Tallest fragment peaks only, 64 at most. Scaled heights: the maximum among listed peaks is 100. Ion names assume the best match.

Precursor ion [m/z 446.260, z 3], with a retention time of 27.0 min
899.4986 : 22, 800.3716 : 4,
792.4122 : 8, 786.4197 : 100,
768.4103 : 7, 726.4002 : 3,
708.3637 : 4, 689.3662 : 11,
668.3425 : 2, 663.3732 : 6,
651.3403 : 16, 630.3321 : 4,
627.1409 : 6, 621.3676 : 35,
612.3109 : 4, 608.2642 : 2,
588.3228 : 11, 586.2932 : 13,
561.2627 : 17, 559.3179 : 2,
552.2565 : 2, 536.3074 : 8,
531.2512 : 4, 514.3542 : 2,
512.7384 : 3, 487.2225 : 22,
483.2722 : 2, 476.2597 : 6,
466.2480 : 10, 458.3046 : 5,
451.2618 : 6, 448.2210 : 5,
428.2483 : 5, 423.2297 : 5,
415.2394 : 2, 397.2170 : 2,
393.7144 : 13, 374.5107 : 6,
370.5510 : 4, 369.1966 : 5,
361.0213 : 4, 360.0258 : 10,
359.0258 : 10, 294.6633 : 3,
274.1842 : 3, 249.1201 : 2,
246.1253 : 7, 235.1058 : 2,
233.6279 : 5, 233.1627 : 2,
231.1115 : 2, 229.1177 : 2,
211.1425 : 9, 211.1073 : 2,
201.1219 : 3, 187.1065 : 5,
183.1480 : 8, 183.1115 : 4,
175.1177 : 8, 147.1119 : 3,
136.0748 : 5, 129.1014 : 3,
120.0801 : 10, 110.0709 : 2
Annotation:
110.0709  immonium H
136.0748  immonium Y
175.1177  y1
211.1073  b2-NH3
294.6633  y4(2+)
370.5510  y9(3+)
393.7144  y6(2+)
451.2618  y3
588.3228  y4
612.3109  PTHYI internal
689.3662  y5
768.4103  y6-H2O
786.4197  y6
899.4986  y7
First choice: LNPIIPTHYIR 0.99
Modified residues: none; Molecular formula: C63H101N17O15; Explained intensity: 39%; Cleavages seen: 7 of 10

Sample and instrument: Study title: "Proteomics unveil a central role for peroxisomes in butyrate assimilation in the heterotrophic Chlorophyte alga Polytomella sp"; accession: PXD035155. Sample species: Polytomella sp. SAG 198.80. Experimental condition: strain: SAG 198.80; material: cells; medium: HAP medium with acetate (1 gC/L); time: exponential growth phase. Enzyme: trypsin. Measured on Q Exactive HF.